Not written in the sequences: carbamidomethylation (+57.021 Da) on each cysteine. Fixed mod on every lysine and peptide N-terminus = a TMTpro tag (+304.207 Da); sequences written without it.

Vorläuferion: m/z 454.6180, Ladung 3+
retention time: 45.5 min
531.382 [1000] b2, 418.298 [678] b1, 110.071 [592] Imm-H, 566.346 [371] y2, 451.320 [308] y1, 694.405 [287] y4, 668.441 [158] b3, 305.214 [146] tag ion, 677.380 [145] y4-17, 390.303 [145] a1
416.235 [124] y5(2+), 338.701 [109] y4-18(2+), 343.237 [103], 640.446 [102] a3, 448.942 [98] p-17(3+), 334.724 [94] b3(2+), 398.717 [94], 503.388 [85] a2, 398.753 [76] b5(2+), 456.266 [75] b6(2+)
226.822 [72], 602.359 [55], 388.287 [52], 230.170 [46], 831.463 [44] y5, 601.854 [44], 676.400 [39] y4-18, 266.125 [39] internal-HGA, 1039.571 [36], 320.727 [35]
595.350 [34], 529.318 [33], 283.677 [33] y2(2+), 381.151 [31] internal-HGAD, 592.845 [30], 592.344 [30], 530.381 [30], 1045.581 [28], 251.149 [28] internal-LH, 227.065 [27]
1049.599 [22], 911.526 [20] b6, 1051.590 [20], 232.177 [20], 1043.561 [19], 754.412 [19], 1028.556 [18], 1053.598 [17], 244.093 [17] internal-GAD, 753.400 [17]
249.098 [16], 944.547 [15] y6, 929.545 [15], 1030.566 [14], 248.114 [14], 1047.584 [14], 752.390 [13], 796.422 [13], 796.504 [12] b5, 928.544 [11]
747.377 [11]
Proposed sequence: LLHGADK - uncertain; alternatively LLHGDAK - outside chance
The order of two neighbouring residues is in doubt.

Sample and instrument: The peptides result from digestion with trypsin. The mass spectrometer was Orbitrap Fusion Lumos.